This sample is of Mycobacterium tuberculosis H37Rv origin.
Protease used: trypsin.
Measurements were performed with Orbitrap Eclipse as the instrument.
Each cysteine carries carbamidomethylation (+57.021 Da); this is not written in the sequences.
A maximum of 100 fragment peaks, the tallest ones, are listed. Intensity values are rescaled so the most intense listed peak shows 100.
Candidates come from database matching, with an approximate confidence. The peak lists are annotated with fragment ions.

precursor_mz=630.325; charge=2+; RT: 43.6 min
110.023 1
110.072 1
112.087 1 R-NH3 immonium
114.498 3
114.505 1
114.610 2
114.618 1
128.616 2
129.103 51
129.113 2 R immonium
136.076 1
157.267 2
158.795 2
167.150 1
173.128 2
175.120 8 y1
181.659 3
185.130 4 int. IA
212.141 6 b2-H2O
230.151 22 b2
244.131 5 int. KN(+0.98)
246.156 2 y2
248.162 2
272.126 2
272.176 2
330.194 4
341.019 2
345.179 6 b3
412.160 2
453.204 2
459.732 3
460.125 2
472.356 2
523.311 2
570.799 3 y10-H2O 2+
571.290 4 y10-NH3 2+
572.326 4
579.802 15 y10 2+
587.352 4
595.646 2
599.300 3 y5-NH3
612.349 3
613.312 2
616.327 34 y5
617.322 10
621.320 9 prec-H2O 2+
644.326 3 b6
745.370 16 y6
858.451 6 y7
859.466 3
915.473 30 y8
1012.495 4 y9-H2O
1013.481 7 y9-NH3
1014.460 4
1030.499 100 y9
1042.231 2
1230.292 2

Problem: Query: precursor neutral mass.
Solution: From (m/z − 1.00728) × 2 we get 1258.635 Da.

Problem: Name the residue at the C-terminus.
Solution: Arginine, R.

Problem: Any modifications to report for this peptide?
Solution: Yes, it carries deamidation on N3.

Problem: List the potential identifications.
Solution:
#1 TKN(+0.98)GIEPCIAR (99%)

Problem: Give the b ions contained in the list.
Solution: b2, b3 and b6.

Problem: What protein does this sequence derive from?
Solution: Isocitrate lyase (icl, P9WKK7), residues 261 to 271.